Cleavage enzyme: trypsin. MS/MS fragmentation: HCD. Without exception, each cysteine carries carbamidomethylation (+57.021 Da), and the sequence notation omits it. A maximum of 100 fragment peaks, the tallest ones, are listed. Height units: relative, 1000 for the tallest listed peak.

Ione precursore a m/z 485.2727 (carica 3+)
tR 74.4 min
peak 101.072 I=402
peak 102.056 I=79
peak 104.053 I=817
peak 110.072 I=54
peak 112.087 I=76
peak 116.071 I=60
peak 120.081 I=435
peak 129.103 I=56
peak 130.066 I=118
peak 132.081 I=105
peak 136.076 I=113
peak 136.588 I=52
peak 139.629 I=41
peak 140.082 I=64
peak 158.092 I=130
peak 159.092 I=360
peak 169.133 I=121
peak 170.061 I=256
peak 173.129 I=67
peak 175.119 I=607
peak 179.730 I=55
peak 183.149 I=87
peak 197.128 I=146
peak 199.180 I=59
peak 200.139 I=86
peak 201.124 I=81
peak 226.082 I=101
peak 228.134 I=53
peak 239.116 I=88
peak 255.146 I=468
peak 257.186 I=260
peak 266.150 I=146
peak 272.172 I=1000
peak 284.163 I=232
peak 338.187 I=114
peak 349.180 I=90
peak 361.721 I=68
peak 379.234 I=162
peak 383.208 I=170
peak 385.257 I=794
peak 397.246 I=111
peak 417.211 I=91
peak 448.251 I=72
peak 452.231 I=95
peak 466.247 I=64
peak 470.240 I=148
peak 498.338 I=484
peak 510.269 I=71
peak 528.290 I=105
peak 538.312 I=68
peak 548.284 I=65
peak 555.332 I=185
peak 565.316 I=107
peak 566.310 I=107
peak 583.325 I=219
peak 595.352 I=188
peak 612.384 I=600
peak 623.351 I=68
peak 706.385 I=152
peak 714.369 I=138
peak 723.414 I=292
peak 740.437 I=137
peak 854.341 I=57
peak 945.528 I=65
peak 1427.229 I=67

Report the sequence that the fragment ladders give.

A precursor at m/z 485.2727 with charge 3+ means a neutral mass of 1452.796 Da.

y ions in order from the C-terminus, measured from water plus a proton (19.018):
y1 175.119: +156.101 = R
y2 272.172: +97.053 = P
y3 385.257: +113.085 = L/I
y4 498.338: +113.081 = L/I
y5 612.384: +114.046 = N
y6 740.437: +128.053 = Q
From the last y ion to the whole peptide (MH+): 713.37 = an unassigned stretch

With a proton (1.007) as the starting point, the b ladder from the N-terminus reads:
b(n) 383.208: +382.201 = an unassigned stretch
b(n) 470.240: +87.032 = S
b(n) 583.325: +113.085 = L/I
b(n) 714.369: +131.044 = M

Reading, N- to C-terminus: (382.201 Da)SLMQNLLPR (unresolved stretches are given as masses). L stands for leucine or isoleucine, which have the same mass.

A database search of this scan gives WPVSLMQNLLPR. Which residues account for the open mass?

WPV accounts for the 382.201 gap (calc. 382.200).
Total: 1452.791 Da calculated, 1452.796 Da from the precursor.

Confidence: 98%
Peak assignments: {"y1": 175.119, "y2": 272.172, "y2 2+": 136.588, "y3": 385.257, "y4": 498.338, "y5": 612.384, "y6": 740.437, "b3": 383.208, "b4": 470.240, "b5": 583.325, "b6": 714.369, "y1-NH3": 158.092, "y2-NH3": 255.146, "y5-NH3": 595.352, "y6-NH3": 723.414, "b4-H2O": 452.231, "b5-H2O": 565.316, "a5": 555.332, "int. PV-CO": 169.133, "int. SL-CO": 173.129, "int. PV": 197.128, "int. NL-CO": 200.139, "int. SL": 201.124, "int. NL": 228.134, "int. PVS-H2O": 266.150, "int. PVS": 284.163, "int. PVSL": 397.246, "Imm-Q": 101.072, "Imm-M": 104.053, "Imm-R-NH3": 112.087, "Imm-W": 159.092}